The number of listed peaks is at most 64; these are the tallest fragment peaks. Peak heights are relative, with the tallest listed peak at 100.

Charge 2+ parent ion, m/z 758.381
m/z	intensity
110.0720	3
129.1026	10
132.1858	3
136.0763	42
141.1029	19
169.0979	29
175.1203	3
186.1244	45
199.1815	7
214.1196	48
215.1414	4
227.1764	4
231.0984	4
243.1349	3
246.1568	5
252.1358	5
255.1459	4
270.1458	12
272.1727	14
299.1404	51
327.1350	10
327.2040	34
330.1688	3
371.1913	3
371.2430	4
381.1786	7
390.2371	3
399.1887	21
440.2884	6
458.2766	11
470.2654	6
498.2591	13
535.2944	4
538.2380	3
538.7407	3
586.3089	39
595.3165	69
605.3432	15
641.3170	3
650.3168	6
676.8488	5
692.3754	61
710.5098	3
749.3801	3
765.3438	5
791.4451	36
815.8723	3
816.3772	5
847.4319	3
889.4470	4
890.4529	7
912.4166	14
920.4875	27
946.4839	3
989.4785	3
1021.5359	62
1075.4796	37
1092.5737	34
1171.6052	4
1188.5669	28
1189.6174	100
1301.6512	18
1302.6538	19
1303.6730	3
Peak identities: 136.0763 -> Imm-Y; 141.1029 -> int(PA-CO); 169.0979 -> int(PA); 175.1203 -> y1; 231.0984 -> int(TE); 252.1358 -> int(PAT-H2O); 255.1459 -> y2-NH3; 270.1458 -> int(PAT); 272.1727 -> y2; 299.1404 -> a2; 327.1350 -> b2; 330.1688 -> int(TEV); 371.2430 -> y3; 399.1887 -> int(PATE); 458.2766 -> y4; 498.2591 -> int(PATEV); 586.3089 -> y11-H2O++; 595.3165 -> y11++; 605.3432 -> y5; 676.8488 -> y12++; 692.3754 -> y6; 749.3801 -> parent-H2O++; 791.4451 -> y7; 920.4875 -> y8; 1021.5359 -> y9; 1092.5737 -> y10; 1171.6052 -> y11-H2O; 1189.6174 -> y11
Interpretation: YYPATEVSFSVPR, 99%
Elemental formula: C71H102N16O21; Calculated monoisotopic mass: 1514.7405 Da; Cleavages seen: 12 of 12; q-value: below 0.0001; From protein: ThiH protein (thiH, Q72AA4); Residues: 247-259; Measured neutral mass: 1514.747 Da; Stretches of unproven order: none

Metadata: Organisms in this study: Nitratidesulfovibrio vulgaris str. Hildenborough and Methanococcus maripaludis S2. Sample details: material: whole cells; medium: CCMA medium, anaerobic, 37 °C; time: stationary phase. Cleaved with trypsin. Precursors were fragmented using HCD; instrument: Orbitrap Exploris 480.